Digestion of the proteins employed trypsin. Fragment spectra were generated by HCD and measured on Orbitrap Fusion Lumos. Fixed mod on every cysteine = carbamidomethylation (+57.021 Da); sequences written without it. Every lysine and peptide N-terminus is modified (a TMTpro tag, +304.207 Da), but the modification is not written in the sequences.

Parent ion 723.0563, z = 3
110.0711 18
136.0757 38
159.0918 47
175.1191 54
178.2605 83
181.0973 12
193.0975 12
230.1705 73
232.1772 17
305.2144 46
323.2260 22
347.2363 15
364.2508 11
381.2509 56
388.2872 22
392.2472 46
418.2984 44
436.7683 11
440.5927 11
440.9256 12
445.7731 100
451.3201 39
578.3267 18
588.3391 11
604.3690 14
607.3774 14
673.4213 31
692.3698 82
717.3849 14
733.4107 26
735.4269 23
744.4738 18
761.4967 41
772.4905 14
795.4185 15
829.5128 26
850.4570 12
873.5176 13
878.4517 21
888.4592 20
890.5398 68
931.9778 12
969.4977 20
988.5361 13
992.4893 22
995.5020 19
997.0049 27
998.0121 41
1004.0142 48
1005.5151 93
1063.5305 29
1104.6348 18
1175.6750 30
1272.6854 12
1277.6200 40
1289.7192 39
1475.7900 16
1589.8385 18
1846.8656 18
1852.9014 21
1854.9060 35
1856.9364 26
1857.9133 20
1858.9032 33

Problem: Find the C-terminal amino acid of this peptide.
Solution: R (arginine).

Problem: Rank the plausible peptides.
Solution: SWNWNAVDEGPKR (secure, 99%)

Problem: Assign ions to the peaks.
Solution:
| m/z | ion |
|---|---|
| 445.7731 | y5++ |
| 692.3698 | b3 |
| 890.5398 | y5 |
| 381.2509 | y4++ |
| 175.1191 | y1 |
| 159.0918 | Imm-W |
| 392.2472 | b1 |
| 305.2144 | intact tag |
| 761.4967 | y4 |
| 1277.6200 | b8 |
| 1289.7192 | y9 |
| 1175.6750 | y8 |
| 1063.5305 | b6 |
| 992.4893 | b5 |
| 878.4517 | b4 |
| 888.4592 | y12++ |
| 744.4738 | y4-NH3 |
| 1104.6348 | y7 |
| 1589.8385 | y11 |
| 578.3267 | b2 |
| 1475.7900 | y10 |
| 795.4185 | y11++ |
| 717.3849 | prec-NH3+++ |
| 988.5361 | y6-NH3 |
| 873.5176 | y5-NH3 |
| 1272.6854 | y9-NH3 |
| 850.4570 | a4 |
| 436.7683 | y5-H2O++ |
| 364.2508 | a1 |
| 588.3391 | y8++ |